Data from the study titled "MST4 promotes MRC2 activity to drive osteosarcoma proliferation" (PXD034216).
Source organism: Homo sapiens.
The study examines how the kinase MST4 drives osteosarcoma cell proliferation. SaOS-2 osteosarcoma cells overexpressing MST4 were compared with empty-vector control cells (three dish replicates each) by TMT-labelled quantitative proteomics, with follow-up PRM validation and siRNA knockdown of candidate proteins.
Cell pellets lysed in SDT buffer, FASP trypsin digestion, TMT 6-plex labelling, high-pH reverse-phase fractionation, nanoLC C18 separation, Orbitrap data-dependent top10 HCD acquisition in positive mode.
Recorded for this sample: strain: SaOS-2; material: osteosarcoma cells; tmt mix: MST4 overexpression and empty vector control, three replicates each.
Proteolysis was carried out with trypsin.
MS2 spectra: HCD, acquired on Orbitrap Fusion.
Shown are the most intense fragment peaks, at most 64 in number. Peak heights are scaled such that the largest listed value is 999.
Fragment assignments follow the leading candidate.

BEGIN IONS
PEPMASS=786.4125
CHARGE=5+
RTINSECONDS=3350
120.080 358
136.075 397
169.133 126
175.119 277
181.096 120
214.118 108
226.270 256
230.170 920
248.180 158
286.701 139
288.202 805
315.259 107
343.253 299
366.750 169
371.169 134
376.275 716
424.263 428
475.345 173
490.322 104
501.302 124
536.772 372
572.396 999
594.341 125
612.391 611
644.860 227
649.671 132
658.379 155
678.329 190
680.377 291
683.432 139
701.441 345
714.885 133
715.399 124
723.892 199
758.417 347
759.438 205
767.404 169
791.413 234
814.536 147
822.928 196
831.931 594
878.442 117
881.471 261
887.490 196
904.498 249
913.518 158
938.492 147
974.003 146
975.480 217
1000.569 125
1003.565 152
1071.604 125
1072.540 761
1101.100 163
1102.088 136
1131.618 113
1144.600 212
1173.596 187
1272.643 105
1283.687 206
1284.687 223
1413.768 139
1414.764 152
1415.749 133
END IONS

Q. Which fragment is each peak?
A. 376.275 -> y1 +K[TMT6plex], 475.345 -> y2 +V, 572.396 -> y3 +P, 286.701 -> y3++, 701.441 -> y4 +E, 814.536 -> y5 +I, 501.302 -> b5++, 594.341 -> b7++ +EG, 644.860 -> b8++ +T, 680.377 -> b9++ +A, 723.892 -> b10++ +S, 767.404 -> b11++ +S, 831.931 -> b12++ +E, 881.471 -> b13++ +V, 938.492 -> b14++ +N, 974.003 -> b15++ +A, 683.432 -> y4-H2O, 714.885 -> b10-H2O++, 758.417 -> b11-H2O++, 822.928 -> b12-H2O++, 136.075 -> Y immonium, 230.170 -> tag ion

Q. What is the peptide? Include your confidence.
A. [TMT6plex]-K[TMT6plex]PTTDEGTASSEVNATEEMSTLVNYIEPVK[TMT6plex] - 99%